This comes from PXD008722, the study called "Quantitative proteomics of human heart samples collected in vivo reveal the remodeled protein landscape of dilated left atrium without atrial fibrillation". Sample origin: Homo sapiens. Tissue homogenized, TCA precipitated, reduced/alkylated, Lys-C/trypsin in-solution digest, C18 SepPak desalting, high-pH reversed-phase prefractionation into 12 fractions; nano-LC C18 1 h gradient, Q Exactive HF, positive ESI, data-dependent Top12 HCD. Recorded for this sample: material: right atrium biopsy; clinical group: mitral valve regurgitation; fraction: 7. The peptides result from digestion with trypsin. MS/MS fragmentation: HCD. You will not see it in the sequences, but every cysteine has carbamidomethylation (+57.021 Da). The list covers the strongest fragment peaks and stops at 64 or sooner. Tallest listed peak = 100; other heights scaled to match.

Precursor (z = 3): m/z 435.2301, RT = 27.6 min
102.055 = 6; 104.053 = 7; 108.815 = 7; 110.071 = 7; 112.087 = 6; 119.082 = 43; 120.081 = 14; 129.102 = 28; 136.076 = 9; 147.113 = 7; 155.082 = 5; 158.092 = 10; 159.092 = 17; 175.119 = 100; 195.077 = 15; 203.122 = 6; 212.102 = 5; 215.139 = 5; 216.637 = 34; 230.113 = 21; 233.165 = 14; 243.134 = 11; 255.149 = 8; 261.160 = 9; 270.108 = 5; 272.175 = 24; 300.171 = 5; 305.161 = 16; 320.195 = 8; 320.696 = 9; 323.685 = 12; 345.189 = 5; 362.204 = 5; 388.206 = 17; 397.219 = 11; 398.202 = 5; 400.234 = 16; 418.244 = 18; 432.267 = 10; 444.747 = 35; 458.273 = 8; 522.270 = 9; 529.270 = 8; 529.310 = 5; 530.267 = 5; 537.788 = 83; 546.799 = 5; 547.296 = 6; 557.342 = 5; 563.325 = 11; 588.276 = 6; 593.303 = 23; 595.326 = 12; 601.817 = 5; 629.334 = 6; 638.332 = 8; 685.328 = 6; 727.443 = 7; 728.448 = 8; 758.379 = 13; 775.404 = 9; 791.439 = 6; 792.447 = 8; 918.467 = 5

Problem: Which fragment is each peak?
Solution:
* 175.119 = y1
* 432.267 = y3
* 216.637 = y3²⁺
* 547.296 = y4
* 323.685 = y5²⁺
* 775.404 = y6
* 388.206 = y6²⁺
* 444.747 = y7²⁺
* 537.788 = y8²⁺
* 601.817 = y9²⁺
* 230.113 = b2
* 158.092 = y1-NH3
* 530.267 = y4-NH3
* 629.334 = y5-NH3
* 758.379 = y6-NH3
* 593.303 = y9-NH3²⁺
* 212.102 = b2-H2O
* 215.139 = internal IE-CO
* 243.134 = internal IE
* 272.175 = internal WI-CO
* 300.171 = internal WI
* 102.055 = imm E
* 112.087 = imm R-NH3
* 159.092 = imm W

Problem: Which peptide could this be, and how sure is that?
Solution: TQWIEVDTRR
Estimated confidence: almost certain

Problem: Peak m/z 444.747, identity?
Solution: The signal at m/z 444.747 corresponds to y7²⁺, namely the last 7 residues (IEVDTRR), charge 2+.

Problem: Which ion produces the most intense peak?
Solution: Ion: y1. m/z: 175.119. Corresponds to the last residue (R), charge 1+.

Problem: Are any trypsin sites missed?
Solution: No cut occurred after R9, so the count is 1.